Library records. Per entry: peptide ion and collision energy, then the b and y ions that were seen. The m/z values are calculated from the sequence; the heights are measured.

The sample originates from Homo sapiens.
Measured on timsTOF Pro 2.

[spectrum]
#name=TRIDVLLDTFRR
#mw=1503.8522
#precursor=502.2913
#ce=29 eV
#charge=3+
290.172 / 97% y4²⁺
460.769 / 72% y7²⁺
486.267 / 51% b4
510.303 / 58% y8²⁺
585.336 / 100% b5
624.359 / 91% y10²⁺
665.878 / 63% b11²⁺
698.420 / 71% b6
926.531 / 75% b8

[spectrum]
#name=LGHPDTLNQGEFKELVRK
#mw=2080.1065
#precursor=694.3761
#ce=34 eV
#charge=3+
308.172 / 100% b3
402.282 / 29% y3
405.224 / 64% b4
460.290 / 90% y7²⁺
517.257 / 97% b10²⁺
644.409 / 64% y5
730.915 / 91% y12²⁺
734.383 / 40% b7
772.504 / 98% y6
848.426 / 72% b8
887.478 / 85% y15²⁺
889.957 / 83% b16²⁺
976.485 / 72% b9
1048.615 / 45% y8
1347.738 / 60% y11

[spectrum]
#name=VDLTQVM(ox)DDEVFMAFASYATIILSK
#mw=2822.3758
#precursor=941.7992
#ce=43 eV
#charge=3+
656.361 / 93% b6
674.445 / 81% y6
745.482 / 100% y7
908.545 / 55% y8
995.577 / 82% y9
1066.614 / 98% y10
1284.720 / 79% y12
1415.760 / 82% y13

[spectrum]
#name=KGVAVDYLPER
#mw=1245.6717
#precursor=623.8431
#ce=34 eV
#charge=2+
285.192 / 61% b3
356.229 / 64% b4
401.214 / 43% y3
455.298 / 49% b5
570.325 / 41% b6
677.362 / 83% y5
733.388 / 56% b7
792.389 / 67% y6
846.472 / 62% b8
891.457 / 69% y7
962.494 / 70% y8
1061.563 / 100% y9
1118.584 / 22% y10

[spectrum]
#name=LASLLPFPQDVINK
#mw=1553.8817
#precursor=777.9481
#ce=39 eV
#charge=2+
261.156 / 23% y2
272.160 / 34% b3
385.245 / 55% b4
473.308 / 15% y4
498.329 / 47% b5
588.335 / 17% y5
595.381 / 23% b6
716.394 / 47% y6
742.450 / 17% b7
813.446 / 36% y7
960.515 / 25% y8
1057.568 / 100% y9
1170.652 / 23% y10
1181.656 / 24% b11
1294.741 / 2% b12
1370.768 / 18% y12

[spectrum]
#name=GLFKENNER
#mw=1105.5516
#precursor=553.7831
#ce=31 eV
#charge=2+
318.181 / 55% b3
418.204 / 29% y3
532.247 / 100% y4
575.319 / 80% b5
661.290 / 36% y5
789.385 / 66% y6
936.453 / 50% y7

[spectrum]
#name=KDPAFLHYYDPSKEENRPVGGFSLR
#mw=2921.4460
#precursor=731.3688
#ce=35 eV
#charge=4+
244.129 / 55% b2
405.219 / 64% b7²⁺
412.219 / 83% b4
551.809 / 71% y10²⁺
625.796 / 100% b10²⁺
636.346 / 77% y6
672.372 / 55% b6
809.430 / 74% b7
832.468 / 49% y8
836.942 / 82% y15²⁺
894.455 / 83% y16²⁺
975.987 / 74% y17²⁺

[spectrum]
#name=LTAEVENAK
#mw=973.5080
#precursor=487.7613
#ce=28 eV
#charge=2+
215.139 / 10% b2
286.176 / 6% b3
332.193 / 6% y3
415.219 / 6% b4
461.235 / 15% y4
514.287 / 5% b5
560.304 / 21% y5
643.330 / 5% b6
689.346 / 36% y6
760.384 / 100% y7
828.410 / 5% b8
861.431 / 50% y8

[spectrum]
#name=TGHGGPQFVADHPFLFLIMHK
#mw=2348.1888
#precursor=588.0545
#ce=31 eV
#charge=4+
284.172 / 44% y2
296.135 / 40% b3
321.194 / 51% y5²⁺
353.157 / 31% b4
410.178 / 33% b5
415.212 / 39% y3
507.231 / 17% b6
528.296 / 42% y4
602.778 / 61% b12²⁺
635.290 / 30% b7
641.380 / 35% y5
641.860 / 100% y10²⁺
724.839 / 33% b14²⁺
734.892 / 36% y12²⁺
781.381 / 29% b15²⁺
782.358 / 32% b8
784.426 / 35% y13²⁺
788.449 / 27% y6
854.915 / 35% b16²⁺
857.961 / 35% y14²⁺
911.457 / 14% b17²⁺
1048.601 / 24% y8
1145.654 / 26% y9

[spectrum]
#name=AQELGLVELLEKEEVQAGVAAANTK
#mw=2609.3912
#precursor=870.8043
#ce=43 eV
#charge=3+
329.146 / 66% b3
362.203 / 88% y3
433.241 / 92% y4
499.251 / 78% b5
575.315 / 75% y6
711.404 / 92% b7
726.901 / 65% b13²⁺
731.405 / 64% y8
772.899 / 45% y15²⁺
791.422 / 54% b14²⁺
802.442 / 80% y9
930.500 / 53% y10
953.530 / 13% b9
1000.039 / 100% y19²⁺
1029.569 / 59% y11
1085.092 / 71% y21²⁺
1141.634 / 47% y22²⁺
1206.155 / 87% y23²⁺

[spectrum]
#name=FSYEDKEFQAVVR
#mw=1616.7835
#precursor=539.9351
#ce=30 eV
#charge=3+
444.293 / 38% y4
488.782 / 36% y8²⁺
546.296 / 33% y9²⁺
610.817 / 24% y10²⁺
692.349 / 100% y11²⁺
719.420 / 29% y6
735.865 / 29% y12²⁺
848.462 / 23% y7
1091.584 / 20% y9

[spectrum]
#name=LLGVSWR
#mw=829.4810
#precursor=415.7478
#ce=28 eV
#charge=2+
361.198 / 24% y2
448.230 / 18% y3
547.299 / 31% y4
604.320 / 100% y5
717.404 / 26% y6